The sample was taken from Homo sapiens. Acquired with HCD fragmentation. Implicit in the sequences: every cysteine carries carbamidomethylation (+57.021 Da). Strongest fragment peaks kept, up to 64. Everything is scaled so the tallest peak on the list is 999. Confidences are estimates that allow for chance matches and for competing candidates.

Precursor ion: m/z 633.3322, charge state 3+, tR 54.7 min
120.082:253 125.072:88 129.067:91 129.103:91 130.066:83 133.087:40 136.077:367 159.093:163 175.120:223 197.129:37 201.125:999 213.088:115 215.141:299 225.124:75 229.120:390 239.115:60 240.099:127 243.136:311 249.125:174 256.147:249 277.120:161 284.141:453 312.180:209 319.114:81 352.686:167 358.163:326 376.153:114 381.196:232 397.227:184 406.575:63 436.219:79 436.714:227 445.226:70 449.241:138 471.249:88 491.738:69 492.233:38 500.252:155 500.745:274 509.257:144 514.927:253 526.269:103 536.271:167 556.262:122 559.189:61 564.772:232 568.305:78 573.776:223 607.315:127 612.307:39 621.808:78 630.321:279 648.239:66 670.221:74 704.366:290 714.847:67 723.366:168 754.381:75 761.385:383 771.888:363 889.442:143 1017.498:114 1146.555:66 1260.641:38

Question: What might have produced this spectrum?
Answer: LELPWLEQQGPASHHR (confidence 99%)

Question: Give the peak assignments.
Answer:
175.12,y1+
312.18,y2+
449.24,y3+
225.12,y3++
536.27,y4+
607.32,y5+
704.37,y6+
352.69,y6++
761.39,y7+
381.20,y7++
889.44,y8+
445.23,y8++
1017.50,y9+
509.26,y9++
1146.56,y10+
573.78,y10++
630.32,y11++
723.37,y12++
771.89,y13++
514.93,y13+++
243.14,b2+
436.22,y8-H2O++
436.71,y8-NH3++
500.25,y9-H2O++
500.75,y9-NH3++
564.77,y10-H2O++
621.81,y11-NH3++
714.85,y12-NH3++
215.14,a2+
256.15,int PW-CO
284.14,int PW
397.23,int LPW
526.27,int ELPW
159.09,W immonium